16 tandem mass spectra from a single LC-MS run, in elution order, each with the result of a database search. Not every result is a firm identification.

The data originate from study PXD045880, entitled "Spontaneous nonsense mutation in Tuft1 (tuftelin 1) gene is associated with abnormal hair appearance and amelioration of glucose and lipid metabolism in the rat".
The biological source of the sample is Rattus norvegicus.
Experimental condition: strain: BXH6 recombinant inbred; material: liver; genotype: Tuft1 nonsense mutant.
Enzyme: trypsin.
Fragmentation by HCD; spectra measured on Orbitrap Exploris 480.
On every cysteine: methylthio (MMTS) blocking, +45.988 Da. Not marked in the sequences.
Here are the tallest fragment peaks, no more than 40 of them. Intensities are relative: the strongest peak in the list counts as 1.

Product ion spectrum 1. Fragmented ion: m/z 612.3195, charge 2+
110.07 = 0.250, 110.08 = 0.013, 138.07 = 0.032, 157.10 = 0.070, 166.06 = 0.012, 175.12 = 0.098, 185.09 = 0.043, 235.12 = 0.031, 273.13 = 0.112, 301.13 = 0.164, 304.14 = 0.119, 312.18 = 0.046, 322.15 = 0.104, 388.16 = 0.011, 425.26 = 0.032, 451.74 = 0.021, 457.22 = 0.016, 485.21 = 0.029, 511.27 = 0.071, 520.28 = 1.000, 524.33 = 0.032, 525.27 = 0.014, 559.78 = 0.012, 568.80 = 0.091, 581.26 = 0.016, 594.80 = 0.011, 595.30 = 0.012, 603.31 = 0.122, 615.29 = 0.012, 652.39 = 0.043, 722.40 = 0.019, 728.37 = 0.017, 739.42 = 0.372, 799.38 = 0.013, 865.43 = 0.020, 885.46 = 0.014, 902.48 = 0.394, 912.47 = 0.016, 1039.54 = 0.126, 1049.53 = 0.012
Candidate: SPHYSQVIHR
Conf.: very high, 99%
Peak annotations: imm H (110.07), a2 (157.10), y1 (175.12), b2 (185.09), int PH (235.12), int HY-CO (273.13), int HY (301.13), b3-H2O (304.14), y2 (312.18), b3 (322.15), int HYS (388.16), y3 (425.26), y7^2 (451.74), a4 (457.22), b4 (485.21), y8-H2O^2 (511.27), y8^2 (520.28), y4 (524.33), b9^2 (525.27), y9^2 (568.80), precursor-H2O^2 (603.31), y5 (652.39), y6-NH3 (722.40), y6 (739.42), b7 (799.38), y7-NH3 (885.46), y7 (902.48), y8 (1039.54)

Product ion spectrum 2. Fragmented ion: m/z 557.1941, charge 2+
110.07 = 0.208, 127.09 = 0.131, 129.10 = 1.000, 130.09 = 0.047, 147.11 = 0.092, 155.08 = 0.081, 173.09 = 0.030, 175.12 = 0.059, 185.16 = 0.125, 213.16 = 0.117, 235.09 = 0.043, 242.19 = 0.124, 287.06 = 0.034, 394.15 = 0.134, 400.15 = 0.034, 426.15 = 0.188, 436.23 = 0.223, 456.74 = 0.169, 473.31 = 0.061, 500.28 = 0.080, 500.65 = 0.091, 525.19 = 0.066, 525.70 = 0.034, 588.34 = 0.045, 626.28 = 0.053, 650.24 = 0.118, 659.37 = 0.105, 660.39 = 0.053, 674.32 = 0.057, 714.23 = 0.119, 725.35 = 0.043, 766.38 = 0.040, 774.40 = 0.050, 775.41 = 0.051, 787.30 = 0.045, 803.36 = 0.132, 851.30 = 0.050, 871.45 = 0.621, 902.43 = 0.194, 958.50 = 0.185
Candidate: LCHNEM[+15.9949]CR
Conf.: very high, 99%
Peak annotations: imm H (110.07), y1 (175.12), a2 (235.09), y6-CH4SO^2 (394.15), b3 (400.15), y6^2 (426.15), y7^2 (500.65), precursor-CH4SO^2 (525.19), y5-CH4SO (650.24), y5 (714.23), y6-CH4SO (787.30), y6 (851.30)

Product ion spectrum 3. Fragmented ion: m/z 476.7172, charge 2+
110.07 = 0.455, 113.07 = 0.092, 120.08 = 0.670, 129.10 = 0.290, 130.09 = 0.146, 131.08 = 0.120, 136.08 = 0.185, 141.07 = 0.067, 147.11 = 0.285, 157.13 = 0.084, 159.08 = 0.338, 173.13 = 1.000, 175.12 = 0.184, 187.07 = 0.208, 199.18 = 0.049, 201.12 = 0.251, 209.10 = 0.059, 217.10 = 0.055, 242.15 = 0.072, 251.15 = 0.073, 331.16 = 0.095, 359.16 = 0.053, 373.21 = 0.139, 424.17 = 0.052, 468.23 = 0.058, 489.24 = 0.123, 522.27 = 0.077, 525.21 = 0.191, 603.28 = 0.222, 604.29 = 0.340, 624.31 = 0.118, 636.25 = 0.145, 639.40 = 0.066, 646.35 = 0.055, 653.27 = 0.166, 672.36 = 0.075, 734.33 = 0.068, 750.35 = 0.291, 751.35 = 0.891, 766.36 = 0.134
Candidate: DALQTCQK
Conf.: very high, 99%
Peak annotations: y1-H2O (129.10), y1-NH3 (130.09), y1 (147.11), a2 (159.08), b2 (187.07), y3 (424.17), y5-NH3 (636.25), y5 (653.27), y6 (766.36)

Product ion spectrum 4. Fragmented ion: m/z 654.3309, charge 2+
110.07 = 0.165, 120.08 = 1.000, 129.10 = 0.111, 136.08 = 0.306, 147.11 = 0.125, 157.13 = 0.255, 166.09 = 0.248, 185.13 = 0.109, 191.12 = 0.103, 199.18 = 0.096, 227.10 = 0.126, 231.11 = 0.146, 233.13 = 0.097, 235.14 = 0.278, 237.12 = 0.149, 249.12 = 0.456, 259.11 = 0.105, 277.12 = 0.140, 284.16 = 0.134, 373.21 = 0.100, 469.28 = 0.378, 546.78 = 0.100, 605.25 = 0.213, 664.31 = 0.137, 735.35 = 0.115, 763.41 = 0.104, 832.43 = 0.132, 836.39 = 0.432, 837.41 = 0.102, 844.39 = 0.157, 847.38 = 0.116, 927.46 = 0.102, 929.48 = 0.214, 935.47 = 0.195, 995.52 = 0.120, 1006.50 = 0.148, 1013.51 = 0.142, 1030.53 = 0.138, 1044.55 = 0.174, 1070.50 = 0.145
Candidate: TSLAVTASMPSSR
Conf.: high, 90%
Peak annotations: b3-H2O (284.16), b4 (373.21), y6 (664.31), y7 (735.35), y8 (836.39), y9 (935.47), y10 (1006.50)

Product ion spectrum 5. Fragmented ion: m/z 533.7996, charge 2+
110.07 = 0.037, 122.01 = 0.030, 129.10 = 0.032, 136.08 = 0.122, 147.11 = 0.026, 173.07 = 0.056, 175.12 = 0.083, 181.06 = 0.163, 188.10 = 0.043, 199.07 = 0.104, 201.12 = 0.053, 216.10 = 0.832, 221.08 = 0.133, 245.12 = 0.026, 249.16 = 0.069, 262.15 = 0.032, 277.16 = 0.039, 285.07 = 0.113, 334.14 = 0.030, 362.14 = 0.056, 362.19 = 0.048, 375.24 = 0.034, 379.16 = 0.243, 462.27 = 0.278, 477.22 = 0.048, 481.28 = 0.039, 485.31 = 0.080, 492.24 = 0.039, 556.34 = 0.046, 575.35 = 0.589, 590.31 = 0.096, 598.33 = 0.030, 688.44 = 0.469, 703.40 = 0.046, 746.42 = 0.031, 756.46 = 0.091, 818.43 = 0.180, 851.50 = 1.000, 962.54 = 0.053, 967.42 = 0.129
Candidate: SQYILSISR
Conf.: very high, 99%
Peak annotations: imm Y (136.08), y1 (175.12), a2 (188.10), b2-NH3 (199.07), int LS (201.12), b2 (216.10), y2-NH3 (245.12), int YI-CO (249.16), y2 (262.15), int YI (277.16), b3-NH3 (362.14), y3 (375.24), b3 (379.16), y4 (462.27), y8-H2O^2 (481.28), b4 (492.24), y5 (575.35), y6 (688.44), y7 (851.50), y8-NH3 (962.54)

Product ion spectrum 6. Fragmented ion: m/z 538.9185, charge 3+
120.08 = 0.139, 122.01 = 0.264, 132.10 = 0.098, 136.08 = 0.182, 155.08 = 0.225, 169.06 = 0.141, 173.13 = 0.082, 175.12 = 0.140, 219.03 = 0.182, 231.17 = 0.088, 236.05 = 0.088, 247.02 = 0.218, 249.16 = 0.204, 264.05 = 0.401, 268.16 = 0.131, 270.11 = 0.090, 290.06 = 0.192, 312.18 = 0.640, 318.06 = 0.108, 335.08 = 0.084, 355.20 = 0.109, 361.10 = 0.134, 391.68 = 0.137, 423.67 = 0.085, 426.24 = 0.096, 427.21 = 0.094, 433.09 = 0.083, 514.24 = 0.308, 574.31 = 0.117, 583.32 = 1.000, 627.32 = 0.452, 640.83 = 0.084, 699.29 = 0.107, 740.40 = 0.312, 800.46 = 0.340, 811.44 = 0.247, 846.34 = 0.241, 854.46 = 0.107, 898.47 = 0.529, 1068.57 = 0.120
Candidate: CNADPGLSALLSDHR
Conf.: very high, 99%
Peak annotations: a1 (122.01), int PG (155.08), y1 (175.12), a2 (236.05), b2-NH3 (247.02), b2 (264.05), int PGL (268.16), int DPG (270.11), y2 (312.18), b3-NH3 (318.06), b3 (335.08), int PGLS (355.20), int PGLSA (426.24), y3 (427.21), b4-NH3 (433.09), y4 (514.24), y11-H2O^2 (574.31), y11^2 (583.32), y5 (627.32), y12^2 (640.83), y6 (740.40), y7 (811.44), y8 (898.47), y10 (1068.57)

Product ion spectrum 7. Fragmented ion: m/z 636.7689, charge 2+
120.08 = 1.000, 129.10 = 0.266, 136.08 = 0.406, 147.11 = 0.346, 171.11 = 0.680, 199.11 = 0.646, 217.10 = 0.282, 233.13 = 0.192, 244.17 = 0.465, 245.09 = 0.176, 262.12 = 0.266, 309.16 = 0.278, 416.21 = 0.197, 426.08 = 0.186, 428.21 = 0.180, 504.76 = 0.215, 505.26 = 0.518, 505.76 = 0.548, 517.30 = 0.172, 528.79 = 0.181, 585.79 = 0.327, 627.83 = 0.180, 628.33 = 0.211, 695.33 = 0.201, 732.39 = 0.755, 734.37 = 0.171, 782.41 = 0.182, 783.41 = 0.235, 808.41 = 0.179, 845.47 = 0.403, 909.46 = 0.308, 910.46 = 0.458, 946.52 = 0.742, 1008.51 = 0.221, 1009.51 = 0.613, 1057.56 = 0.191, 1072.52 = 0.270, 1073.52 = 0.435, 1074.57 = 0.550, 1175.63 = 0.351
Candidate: M[+15.9949]CEIVFEDPK
Conf.: high, 90%
Peak annotations: imm F (120.08), y1-H2O (129.10), y1 (147.11), y2 (244.17), y5-H2O^2 (309.16), b3 (426.08), y6 (734.37)

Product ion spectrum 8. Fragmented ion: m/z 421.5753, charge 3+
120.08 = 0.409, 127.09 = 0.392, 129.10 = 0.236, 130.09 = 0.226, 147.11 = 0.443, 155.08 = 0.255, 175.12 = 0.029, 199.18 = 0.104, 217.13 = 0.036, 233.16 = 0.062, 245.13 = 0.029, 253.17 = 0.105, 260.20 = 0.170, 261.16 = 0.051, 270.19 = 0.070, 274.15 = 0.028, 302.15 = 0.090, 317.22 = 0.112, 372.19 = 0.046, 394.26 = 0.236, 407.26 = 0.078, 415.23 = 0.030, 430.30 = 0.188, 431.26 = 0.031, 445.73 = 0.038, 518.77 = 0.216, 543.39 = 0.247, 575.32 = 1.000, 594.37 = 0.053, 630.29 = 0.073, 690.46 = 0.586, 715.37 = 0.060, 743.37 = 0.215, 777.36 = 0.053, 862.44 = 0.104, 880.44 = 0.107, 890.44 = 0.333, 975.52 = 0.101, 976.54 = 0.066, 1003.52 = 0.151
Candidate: ILRPGGCLFLK
Conf.: very high, 99%
Peak annotations: imm F (120.08), int PG-CO (127.09), y1-H2O (129.10), y1-NH3 (130.09), y1 (147.11), int PG (155.08), a2 (199.18), int LF-CO (233.16), y2 (260.20), int LF (261.16), int LR (270.19), b7^2 (372.19), y3 (407.26), y9^2 (518.77), y10^2 (575.32), b6 (594.37), a7 (715.37), b7 (743.37), y8 (880.44), a9 (975.52), b9 (1003.52)

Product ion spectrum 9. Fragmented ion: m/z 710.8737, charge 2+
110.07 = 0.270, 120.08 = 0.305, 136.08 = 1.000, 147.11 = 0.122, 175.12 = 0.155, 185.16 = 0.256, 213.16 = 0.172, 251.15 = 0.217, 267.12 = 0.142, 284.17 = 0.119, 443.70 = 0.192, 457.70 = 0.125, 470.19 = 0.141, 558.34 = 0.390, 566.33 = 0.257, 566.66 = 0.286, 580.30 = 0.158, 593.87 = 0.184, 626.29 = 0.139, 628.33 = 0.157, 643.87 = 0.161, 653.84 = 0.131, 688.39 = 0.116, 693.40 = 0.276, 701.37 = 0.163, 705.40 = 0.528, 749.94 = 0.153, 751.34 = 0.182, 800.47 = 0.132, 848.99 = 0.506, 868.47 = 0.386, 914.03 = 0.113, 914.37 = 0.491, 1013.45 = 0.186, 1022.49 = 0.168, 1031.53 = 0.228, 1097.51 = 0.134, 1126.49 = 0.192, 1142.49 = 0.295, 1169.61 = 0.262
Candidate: GDVFHVVDTLYR
Conf.: low, 50%
Peak annotations: imm H (110.07), imm F (120.08), imm Y (136.08), y1 (175.12)

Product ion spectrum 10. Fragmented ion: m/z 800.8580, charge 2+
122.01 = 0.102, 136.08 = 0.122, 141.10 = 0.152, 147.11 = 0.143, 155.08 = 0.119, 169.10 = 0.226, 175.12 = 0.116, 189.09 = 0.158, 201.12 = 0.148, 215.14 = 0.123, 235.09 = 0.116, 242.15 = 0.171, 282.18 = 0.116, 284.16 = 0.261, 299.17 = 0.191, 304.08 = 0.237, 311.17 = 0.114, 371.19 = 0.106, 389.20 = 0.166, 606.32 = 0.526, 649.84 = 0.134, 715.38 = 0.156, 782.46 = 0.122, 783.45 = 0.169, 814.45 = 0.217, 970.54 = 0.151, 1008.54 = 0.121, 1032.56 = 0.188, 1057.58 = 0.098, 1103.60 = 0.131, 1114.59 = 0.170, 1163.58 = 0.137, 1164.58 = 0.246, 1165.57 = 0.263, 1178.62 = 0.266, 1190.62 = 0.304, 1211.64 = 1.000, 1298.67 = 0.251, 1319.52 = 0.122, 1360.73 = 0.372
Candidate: APLAEEWDYM[+15.9949]TMK
Conf.: low, 50%
Alternatives: APLAEEWDYMTM[+15.9949]K, very low, 35%
Peak annotations under the best match: imm Y (136.08), a2 (141.10), y1 (147.11), b2 (169.10), b3 (282.18), y10 (1319.52)
Looks chimeric with: TSLSPGSGVVTYYLR, charge 2, m/z 800.42; its peaks: y1 (175.12), b2 (189.09), b4 (389.20), y5 (715.38), y6 (814.45), y8 (970.54), y10 (1114.59), y11 (1211.64), y12 (1298.67)

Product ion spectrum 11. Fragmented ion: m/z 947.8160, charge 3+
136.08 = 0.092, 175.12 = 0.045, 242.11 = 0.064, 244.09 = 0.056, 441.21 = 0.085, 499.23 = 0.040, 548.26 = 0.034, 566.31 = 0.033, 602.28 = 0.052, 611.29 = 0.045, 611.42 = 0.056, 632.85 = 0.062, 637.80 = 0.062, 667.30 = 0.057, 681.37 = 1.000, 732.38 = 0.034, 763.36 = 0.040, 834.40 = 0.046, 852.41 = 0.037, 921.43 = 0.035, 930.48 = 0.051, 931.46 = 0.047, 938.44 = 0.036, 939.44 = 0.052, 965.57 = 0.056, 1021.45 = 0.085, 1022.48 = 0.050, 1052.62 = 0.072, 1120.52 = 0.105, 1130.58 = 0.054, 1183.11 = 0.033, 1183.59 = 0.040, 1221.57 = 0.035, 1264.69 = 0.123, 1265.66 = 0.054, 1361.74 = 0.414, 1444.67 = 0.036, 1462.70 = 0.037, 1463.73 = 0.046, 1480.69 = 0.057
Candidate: GPSAQPEPEAGVTASTPPDSPQEPLLLR
Conf.: high, 90%
Peak annotations: y1 (175.12), b3 (242.11), b5 (441.21), y5 (611.42), y11^2 (632.85), b7 (667.30), y12^2 (681.37), y8 (965.57), b11 (1021.45), y9 (1052.62), b12 (1120.52), b13 (1221.57), y11 (1264.69), y12 (1361.74), b16 (1480.69)

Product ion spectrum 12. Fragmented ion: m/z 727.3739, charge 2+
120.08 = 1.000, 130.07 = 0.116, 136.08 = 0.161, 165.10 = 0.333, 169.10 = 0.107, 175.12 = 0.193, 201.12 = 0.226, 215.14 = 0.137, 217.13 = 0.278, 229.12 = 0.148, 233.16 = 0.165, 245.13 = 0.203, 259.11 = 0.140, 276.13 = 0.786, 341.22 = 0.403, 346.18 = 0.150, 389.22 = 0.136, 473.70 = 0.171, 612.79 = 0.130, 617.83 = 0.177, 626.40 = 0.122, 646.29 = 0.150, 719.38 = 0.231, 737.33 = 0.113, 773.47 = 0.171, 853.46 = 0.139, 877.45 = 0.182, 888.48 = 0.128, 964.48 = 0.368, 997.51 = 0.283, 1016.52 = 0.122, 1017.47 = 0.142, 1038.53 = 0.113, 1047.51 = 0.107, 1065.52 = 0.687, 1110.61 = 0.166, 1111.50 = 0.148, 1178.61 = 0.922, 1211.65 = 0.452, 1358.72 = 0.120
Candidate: FQLTSDEMTLLR
Conf.: high, 90%
Peak annotations: imm F (120.08), y1 (175.12), int LT (215.14), b2-NH3 (259.11), b2 (276.13), b3 (389.22), y7 (877.45), y8 (964.48), y9-H2O (1047.51), y9 (1065.52), y10 (1178.61)

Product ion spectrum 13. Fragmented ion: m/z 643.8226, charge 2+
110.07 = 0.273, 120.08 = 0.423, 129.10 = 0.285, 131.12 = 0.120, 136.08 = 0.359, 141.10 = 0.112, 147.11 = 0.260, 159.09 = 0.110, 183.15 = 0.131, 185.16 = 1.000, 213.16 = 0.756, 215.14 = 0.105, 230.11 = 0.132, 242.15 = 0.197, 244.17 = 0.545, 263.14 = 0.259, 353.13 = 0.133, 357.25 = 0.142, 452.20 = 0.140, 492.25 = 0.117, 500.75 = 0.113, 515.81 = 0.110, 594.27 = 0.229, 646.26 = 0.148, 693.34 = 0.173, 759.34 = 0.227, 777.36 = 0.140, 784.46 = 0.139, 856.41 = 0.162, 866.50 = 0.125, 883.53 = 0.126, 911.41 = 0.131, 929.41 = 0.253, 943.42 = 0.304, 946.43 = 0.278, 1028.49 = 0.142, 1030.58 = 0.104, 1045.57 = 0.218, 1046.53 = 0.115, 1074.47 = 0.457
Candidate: LVMSYVAAVCGK
Conf.: very high, 99%
Peak annotations: y1-H2O (129.10), imm Y (136.08), y1 (147.11), a2 (185.16), b2 (213.16), int VAA (242.15), int YV (263.14), y3 (353.13), y4 (452.20), y6 (594.27), y7 (693.34), y8 (856.41), y10 (1074.47)

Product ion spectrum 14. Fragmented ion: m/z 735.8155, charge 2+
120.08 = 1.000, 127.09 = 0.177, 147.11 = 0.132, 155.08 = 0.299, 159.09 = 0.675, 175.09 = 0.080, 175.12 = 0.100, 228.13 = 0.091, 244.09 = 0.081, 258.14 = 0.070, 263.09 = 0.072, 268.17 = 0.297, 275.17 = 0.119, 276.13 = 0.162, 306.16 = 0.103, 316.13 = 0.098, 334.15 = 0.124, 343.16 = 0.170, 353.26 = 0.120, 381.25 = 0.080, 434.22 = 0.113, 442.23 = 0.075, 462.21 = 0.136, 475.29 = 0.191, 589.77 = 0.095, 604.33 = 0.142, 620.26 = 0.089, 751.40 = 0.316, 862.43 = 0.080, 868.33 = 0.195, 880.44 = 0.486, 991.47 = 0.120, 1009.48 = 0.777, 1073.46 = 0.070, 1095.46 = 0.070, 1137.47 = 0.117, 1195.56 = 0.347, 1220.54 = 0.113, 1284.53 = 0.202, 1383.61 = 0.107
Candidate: LCLNICVGESGDR
Conf.: high, 90%
Peak annotations: y1 (175.12), b2 (263.09), y6 (620.26), y8 (868.33), y10 (1095.46)

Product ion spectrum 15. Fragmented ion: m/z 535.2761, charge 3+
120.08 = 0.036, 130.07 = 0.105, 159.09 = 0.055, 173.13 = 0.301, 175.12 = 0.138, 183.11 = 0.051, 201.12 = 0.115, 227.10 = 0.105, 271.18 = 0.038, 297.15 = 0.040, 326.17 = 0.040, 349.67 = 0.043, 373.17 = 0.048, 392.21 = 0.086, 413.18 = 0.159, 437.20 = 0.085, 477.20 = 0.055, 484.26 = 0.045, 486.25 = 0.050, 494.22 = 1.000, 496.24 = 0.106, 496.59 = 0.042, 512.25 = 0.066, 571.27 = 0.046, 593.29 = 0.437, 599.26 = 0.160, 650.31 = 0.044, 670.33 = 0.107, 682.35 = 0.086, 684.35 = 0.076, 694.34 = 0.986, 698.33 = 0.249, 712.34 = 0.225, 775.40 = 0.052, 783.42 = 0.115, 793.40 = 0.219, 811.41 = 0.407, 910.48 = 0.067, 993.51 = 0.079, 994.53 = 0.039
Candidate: VPEWWLVTVGCIR
Conf.: very high, 99%
Peak annotations: imm W (159.09), int VT-CO (173.13), y1 (175.12), int VT-H2O (183.11), int VT (201.12), int PE (227.10), y2-NH3 (271.18), y5^2 (297.15), b3 (326.17), int WW (373.17), int PEW (413.18), y3 (437.20), y4-NH3 (477.20), a4 (484.26), int WWL (486.25), y4 (494.22), b4 (512.25), y5 (593.29), int PEWW (599.26), a5 (670.33), y6 (694.34), b5 (698.33), int PEWWL (712.34), y7-H2O (775.40), a6 (783.42), y7 (793.40), b6 (811.41), b7 (910.48), b8-H2O (993.51)

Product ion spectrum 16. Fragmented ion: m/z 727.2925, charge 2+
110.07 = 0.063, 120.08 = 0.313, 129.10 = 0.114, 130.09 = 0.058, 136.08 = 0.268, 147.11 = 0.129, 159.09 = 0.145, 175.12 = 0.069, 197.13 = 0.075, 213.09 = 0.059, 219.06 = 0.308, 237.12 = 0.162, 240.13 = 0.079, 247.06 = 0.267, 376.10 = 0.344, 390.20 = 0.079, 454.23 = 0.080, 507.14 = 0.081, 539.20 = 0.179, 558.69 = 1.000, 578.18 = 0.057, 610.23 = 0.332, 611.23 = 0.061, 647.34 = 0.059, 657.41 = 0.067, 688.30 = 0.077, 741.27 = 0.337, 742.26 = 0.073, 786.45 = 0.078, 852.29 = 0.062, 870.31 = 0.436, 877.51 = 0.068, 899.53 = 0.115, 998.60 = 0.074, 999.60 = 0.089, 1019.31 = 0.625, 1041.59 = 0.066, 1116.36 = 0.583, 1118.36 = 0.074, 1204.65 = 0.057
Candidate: [-17.0265]-QLLPCEMACNEK
Conf.: very high, 99%
Peak annotations: y1-H2O (129.10), y1-NH3 (130.09), y1 (147.11), a2 (197.13), int PC-CO (219.06), int PC (247.06), int PCE (376.10), y3 (390.20), y4 (539.20), y9^2 (558.69), int PCEMA (578.18), y5 (610.23), y6 (741.27), y7 (870.31), y8 (1019.31), y9 (1116.36)